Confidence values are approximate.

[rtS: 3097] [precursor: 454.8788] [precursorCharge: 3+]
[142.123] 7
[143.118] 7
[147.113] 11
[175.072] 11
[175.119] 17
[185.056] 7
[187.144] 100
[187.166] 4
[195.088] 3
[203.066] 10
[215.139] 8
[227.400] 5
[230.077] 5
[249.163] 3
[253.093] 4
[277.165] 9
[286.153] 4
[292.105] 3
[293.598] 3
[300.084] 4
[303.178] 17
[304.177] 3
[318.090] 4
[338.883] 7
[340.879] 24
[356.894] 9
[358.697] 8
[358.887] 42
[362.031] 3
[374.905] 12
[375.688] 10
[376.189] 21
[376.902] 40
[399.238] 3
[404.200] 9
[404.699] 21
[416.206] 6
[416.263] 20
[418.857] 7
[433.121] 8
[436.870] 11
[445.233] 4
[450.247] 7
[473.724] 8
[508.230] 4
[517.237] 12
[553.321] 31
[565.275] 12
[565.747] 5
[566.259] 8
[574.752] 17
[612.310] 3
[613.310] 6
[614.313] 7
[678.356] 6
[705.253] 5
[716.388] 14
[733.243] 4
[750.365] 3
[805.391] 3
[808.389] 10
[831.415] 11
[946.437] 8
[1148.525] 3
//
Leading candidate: TIDSDDYHLQR (prob. 99%)
Modified residues: none | Elemental formula: C57H87N17O22 | Explained intensity: 48% | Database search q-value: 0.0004 | Protein: Class I glutamine amidotransferase, putative (SPD_0974, A0A0H2ZRF7) | Position in protein: 79-89 | Order not fixed by the main ion series: T1-I2
Annotated peaks:
175.072  int(DS-CO)
175.119  y1
185.056  int(DS-H2O)
187.144  a2
203.066  int(DS)
215.139  b2
277.165  y4^2+
286.153  y2-NH3
303.178  y2
358.697  y5^2+
399.238  y3-NH3
416.206  y6^2+
416.263  y3
433.121  int(DSDD)
473.724  y7^2+
508.230  y8-H2O^2+
517.237  y8^2+
553.321  y4
565.747  y9-H2O^2+
574.752  y9^2+
716.388  y5
831.415  y6
946.437  y7

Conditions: Source species: Streptococcus pneumoniae D39. Experimental condition: strain: D39; material: cell lysate; medium: C+Y medium; time: exponential phase (OD600 0.2); extract: GFP-Trap pull-down. The peptides result from digestion with trypsin. Data acquired on Orbitrap Exploris 480.